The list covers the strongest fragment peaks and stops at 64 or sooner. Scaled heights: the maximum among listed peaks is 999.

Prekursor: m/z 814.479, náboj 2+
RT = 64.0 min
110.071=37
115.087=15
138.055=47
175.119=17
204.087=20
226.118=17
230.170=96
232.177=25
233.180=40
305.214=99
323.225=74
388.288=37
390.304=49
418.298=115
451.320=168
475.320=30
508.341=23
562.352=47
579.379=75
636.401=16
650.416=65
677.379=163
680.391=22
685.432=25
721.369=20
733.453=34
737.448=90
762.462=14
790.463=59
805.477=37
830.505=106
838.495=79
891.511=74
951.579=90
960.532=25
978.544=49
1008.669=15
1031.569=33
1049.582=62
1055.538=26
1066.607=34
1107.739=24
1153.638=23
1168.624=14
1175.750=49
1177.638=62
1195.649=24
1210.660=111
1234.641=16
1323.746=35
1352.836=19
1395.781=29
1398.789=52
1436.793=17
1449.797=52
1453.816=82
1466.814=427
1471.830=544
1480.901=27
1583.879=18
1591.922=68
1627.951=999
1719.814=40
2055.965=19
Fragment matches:
451.320: y1+ +K[TMTpro]
579.379: y2+ +Q
650.416: y3+ +A
737.448: y4+ +S
838.495: y5+ +T
951.579: y6+ +L
1066.607: y7+ +D
1153.638: y8+ +S
1210.660: y9+ +G
418.298: b1+ +[TMTpro]-L
475.320: b2+ +G
562.352: b3+ +S
677.379: b4+ +D
790.463: b5+ +L
891.511: b6+ +T
978.544: b7+ +S
1049.582: b8+ +A
1177.638: b9+ +Q
960.532: b7-H2O+
1031.569: b8-H2O+
390.304: a1+
805.477: prec-H2O++
1627.951: prec+
305.214: whole tag
Putative peptide: [TMTpro]-LGSDLTSAQK[TMTpro] (0.99)
Modified residues: a TMTpro tag on the N-terminus and a TMTpro tag on K10
Formula: C58[13C]14H124N14[15N]4O23
Intensity explained: 54%
Bond coverage: 9 of 9
Taxon: Rattus norvegicus
Precursor neutral mass: 1626.943 Da
Order not shown by the fragments: none

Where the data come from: Biological source: Rattus norvegicus. The sample: material: hippocampus; time: young adult (8 weeks old at start); tmt mix: ethanol gavage and water gavage rats; fraction: 7. For digestion, trypsin was used. Measurements were performed with Q Exactive HF as the instrument.